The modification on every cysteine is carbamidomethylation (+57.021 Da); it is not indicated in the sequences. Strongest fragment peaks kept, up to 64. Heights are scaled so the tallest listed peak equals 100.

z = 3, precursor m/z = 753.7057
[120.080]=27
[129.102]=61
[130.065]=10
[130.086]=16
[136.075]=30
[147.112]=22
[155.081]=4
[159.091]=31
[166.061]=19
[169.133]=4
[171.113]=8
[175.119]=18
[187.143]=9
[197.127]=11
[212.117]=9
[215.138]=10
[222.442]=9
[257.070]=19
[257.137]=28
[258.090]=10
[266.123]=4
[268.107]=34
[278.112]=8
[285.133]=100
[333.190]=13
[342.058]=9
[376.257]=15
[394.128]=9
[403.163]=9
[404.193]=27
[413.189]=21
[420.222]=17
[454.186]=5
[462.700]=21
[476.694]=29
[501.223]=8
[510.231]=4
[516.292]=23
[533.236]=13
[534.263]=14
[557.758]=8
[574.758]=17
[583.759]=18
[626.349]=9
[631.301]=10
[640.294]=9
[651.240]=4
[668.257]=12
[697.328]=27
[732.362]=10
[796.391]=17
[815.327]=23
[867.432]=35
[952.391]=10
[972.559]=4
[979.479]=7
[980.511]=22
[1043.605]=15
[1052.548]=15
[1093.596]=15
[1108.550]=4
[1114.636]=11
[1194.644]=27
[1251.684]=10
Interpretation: FHQTEGDHLTLLAVYNSWK, very strong, 99%
Modifications: none
Chemical formula: C104H151N27O30
Calculated mass: 2258.1120 Da
Error: -7.4 ppm
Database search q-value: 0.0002
Source protein: ATP-dependent RNA helicase DHX8 (Dhx8, A2A4P0)
Protein positions: 1059-1077
Precursor neutral mass: 2258.095 Da
Order taken from the database: F1-H2, T4-D7
Assignments:
[120.080]=27 [Imm-F]
[129.102]=61 [y1-H2O]
[130.065]=10 [unknown]
[130.086]=16 [y1-NH3]
[136.075]=30 [Imm-Y]
[147.112]=22 [y1]
[155.081]=4 [unknown]
[159.091]=31 [Imm-W]
[166.061]=19 [unknown]
[169.133]=4 [unknown]
[171.113]=8 [internal AV]
[175.119]=18 [unknown]
[187.143]=9 [internal LT-CO]
[197.127]=11 [internal LT-H2O]
[212.117]=9 [unknown]
[215.138]=10 [internal LT]
[222.442]=9 [unknown]
[257.070]=19 [unknown]
[257.137]=28 [a2]
[258.090]=10 [unknown]
[266.123]=4 [internal HQ]
[268.107]=34 [unknown]
[278.112]=8 [internal YN]
[285.133]=100 [b2]
[333.190]=13 [y2]
[342.058]=9 [unknown]
[376.257]=15 [unknown]
[394.128]=9 [unknown]
[403.163]=9 [unknown]
[404.193]=27 [unknown]
[413.189]=21 [b3]
[420.222]=17 [y3]
[454.186]=5 [unknown]
[462.700]=21 [unknown]
[476.694]=29 [b8^2+]
[501.223]=8 [unknown]
[510.231]=4 [unknown]
[516.292]=23 [unknown]
[533.236]=13 [b9^2+]
[534.263]=14 [y4]
[557.758]=8 [unknown]
[574.758]=17 [b10-H2O^2+]
[583.759]=18 [b10^2+]
[626.349]=9 [unknown]
[631.301]=10 [b11-H2O^2+]
[640.294]=9 [b11^2+]
[651.240]=4 [unknown]
[668.257]=12 [unknown]
[697.328]=27 [y5]
[732.362]=10 [b13^2+]
[796.391]=17 [y6]
[815.327]=23 [b7]
[867.432]=35 [y7]
[952.391]=10 [b8]
[972.559]=4 [unknown]
[979.479]=7 [y17-NH3^2+]
[980.511]=22 [y8]
[1043.605]=15 [unknown]
[1052.548]=15 [unknown]
[1093.596]=15 [y9]
[1108.550]=4 [unknown]
[1114.636]=11 [unknown]
[1194.644]=27 [y10]
[1251.684]=10 [unknown]

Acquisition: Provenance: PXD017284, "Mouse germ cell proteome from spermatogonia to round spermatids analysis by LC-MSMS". Organism of origin: Mus musculus. The sample: material: male germ cells; fraction: fraction 4. The protein sample was treated with trypsin for digestion. Fragmentation: HCD; instrument: Q Exactive HF.